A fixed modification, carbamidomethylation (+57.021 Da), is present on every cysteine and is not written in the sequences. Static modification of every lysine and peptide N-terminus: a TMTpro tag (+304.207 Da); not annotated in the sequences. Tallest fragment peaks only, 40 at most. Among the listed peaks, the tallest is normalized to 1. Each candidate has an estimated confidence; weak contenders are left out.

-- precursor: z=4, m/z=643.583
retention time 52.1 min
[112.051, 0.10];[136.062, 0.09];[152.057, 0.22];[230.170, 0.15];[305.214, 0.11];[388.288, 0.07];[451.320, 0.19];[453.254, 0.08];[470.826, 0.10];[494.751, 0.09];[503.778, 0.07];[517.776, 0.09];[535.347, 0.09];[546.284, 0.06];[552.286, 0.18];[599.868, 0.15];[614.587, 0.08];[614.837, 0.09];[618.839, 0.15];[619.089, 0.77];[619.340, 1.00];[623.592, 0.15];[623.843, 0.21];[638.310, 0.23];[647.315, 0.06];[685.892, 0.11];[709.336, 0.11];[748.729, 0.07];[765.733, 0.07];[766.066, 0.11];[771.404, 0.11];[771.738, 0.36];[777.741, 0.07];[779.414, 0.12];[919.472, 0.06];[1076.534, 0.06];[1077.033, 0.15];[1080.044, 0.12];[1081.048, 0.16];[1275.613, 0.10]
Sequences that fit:
#1 RVESEES[+79.9663]GDEEGKK (confidence 0.99)
Mods: phosphorylation on S7 | Theoretical neutral mass: 2570.3047 Da | Matched intensity: 50% | Observed mass: 2570.303 Da | Residues the ladder does not order: R1-E5, G8-D9, G12-K13
Assignments:
[112.051, 0.10] unknown;[136.062, 0.09] unknown;[152.057, 0.22] unknown;[230.170, 0.15] unknown;[305.214, 0.11] whole tag;[388.288, 0.07] unknown;[451.320, 0.19] y1;[453.254, 0.08] b5++;[470.826, 0.10] y3++;[494.751, 0.09] unknown;[503.778, 0.07] unknown;[517.776, 0.09] b6++;[535.347, 0.09] y4++;[546.284, 0.06] unknown;[552.286, 0.18] b7-H3PO4++;[599.868, 0.15] y5++;[614.587, 0.08] unknown;[614.837, 0.09] unknown;[618.839, 0.15] unknown;[619.089, 0.77] p-H3PO4++++;[619.340, 1.00] p-H3PO4++++ iso1;[623.592, 0.15] unknown;[623.843, 0.21] unknown;[638.310, 0.23] b9-H3PO4++;[647.315, 0.06] unknown;[685.892, 0.11] y7++;[709.336, 0.11] unknown;[748.729, 0.07] unknown;[765.733, 0.07] unknown;[766.066, 0.11] unknown;[771.404, 0.11] unknown;[771.738, 0.36] unknown;[777.741, 0.07] unknown;[779.414, 0.12] unknown;[919.472, 0.06] unknown;[1076.534, 0.06] unknown;[1077.033, 0.15] unknown;[1080.044, 0.12] unknown;[1081.048, 0.16] unknown;[1275.613, 0.10] b9-H3PO4

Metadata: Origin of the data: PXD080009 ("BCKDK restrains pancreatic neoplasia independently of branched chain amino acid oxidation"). Sample: Mus musculus. Pancreas ground under liquid nitrogen, lysed with SDC, S-trap tryptic digestion, TMTpro 16-plex labelling, Fe-NTA phosphopeptide enrichment, nanoLC Orbitrap Fusion Lumos with FAIMS, DDA hrMS2. The proteins were cleaved with trypsin. Acquired on Orbitrap Fusion Lumos with HCD.